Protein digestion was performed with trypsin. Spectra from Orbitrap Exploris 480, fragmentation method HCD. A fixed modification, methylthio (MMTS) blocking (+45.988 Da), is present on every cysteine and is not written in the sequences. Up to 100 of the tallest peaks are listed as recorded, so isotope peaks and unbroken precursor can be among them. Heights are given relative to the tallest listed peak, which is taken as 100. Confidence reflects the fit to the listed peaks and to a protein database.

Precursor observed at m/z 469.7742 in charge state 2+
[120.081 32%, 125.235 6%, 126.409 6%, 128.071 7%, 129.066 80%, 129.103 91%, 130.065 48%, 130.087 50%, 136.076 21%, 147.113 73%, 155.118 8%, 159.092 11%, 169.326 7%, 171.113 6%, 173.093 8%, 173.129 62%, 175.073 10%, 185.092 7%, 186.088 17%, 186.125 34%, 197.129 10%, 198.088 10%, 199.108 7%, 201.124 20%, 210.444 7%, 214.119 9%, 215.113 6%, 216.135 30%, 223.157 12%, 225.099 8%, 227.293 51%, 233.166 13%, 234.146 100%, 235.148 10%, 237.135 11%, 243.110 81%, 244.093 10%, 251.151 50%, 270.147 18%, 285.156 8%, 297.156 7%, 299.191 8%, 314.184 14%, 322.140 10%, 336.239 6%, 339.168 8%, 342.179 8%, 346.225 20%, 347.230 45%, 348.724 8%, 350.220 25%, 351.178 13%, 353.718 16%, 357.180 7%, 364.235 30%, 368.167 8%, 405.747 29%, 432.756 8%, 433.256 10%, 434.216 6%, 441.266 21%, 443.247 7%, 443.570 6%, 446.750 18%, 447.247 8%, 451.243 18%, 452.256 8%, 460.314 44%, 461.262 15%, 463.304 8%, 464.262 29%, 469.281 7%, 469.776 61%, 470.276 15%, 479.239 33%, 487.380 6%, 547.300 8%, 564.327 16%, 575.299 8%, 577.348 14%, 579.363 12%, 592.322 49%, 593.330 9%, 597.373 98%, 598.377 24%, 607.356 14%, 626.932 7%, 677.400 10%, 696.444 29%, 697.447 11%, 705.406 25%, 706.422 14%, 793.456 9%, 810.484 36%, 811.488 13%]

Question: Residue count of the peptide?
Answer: Residue count: 9.

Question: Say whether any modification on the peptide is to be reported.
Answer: The answer is no.

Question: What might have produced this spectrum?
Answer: GANVHLISK
Assignment confidence: 99%

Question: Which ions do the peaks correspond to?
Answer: y2 234.15 | y5 597.37 | y1-H2O 129.10 | b3 243.11 | b2 129.07 | y1 147.11 | internal IS-CO 173.13 | precursor^2 469.78 | internal HL 251.15 | y1-NH3 130.09 | b6 592.32 | y3 347.23 | y4 460.31 | y7 810.48 | internal NV-CO 186.13 | b5 479.24 | internal HLI 364.24 | y2-H2O 216.14 | internal NVHL 464.26 | y7^2 405.75 | y6 696.44 | b7 705.41 | internal VHL 350.22 | y5 M+1 598.38 | y8^2 441.27 | internal IS 201.12 | a5 451.24 | internal AN 186.09 | a6 564.33 | precursor-NH3^2 461.26 | precursor^2 M+1 470.28 | a4 314.18 | internal NVH 351.18 | y7 M+1 811.49 | internal HL-CO 223.16 | y5-H2O 579.36 | y6 M+1 697.45 | internal VH 237.14 | y2 M+1 235.15 | b6 M+1 593.33 | y7-NH3 793.46 | internal NV 214.12 | y8-NH3^2 432.76 | internal VHLI 463.30 | y6^2 348.72 | b3-H2O 225.10 | b6-NH3 575.30 | y5^2 299.19 | internal ANV 285.16 | b4 342.18 | a3 215.11

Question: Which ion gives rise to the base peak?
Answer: The m/z 234.146 peak is y2, meaning the last 2 residues (SK), charge 1+.

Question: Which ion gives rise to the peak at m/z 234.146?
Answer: At m/z 234.146 the ion is y2, which denotes the last 2 residues (SK), charge 1+.

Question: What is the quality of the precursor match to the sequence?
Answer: The m/z calculates to 469.7745, so the error is -0.7 ppm.